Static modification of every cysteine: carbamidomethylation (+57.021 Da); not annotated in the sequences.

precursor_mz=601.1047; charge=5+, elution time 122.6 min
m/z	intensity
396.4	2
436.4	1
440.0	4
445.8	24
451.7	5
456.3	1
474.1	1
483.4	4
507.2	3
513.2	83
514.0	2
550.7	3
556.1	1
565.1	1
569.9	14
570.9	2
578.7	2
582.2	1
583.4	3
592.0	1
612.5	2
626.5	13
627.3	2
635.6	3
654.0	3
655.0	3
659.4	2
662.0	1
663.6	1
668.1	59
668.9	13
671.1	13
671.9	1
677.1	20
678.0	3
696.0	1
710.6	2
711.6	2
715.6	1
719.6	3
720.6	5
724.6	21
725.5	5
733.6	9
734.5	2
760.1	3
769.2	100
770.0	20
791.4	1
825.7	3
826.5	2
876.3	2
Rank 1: M[Oxidation]VE[Dehydrated]GLMHDLNITIPVAIHLDHGSSFEK [toss-up]; MVE[Dehydrated]GLM[Oxidation]HDLNITIPVAIHLDHGSSFEK [long shot]; MVEGLM[Oxidation]HD[Dehydrated]LNITIPVAIHLDHGSSFEK [long shot]
The site of the modification is ambiguous.
Taxon: Staphylococcus aureus
Precursor neutral mass: 3000.487 Da
Fragment ions, assuming the first:
671.1	y12^2+
720.6	y13^2+
769.2	y14^2+
569.9	b10^2+
626.5	b11^2+
677.1	b12^2+
733.6	b13^2+
724.6	b13-H2O^2+
513.2	y14^3+ or b9^2+

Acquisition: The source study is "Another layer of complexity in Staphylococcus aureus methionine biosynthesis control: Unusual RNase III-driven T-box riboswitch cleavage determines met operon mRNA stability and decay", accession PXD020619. Species of origin: Staphylococcus aureus subsp. aureus str. Newman. Sample conditions: strain: Newman; material: cells; medium: chemically defined medium without methionine; treatment: methionine addition after methionine deprivation; dose: 10 mM methionine; time: 60 min after methionine addition; method: Orbitrap Elite, label-free. Cleaved with trypsin. Ions fragmented via CID. Fragment tolerance: 0.5 m/z.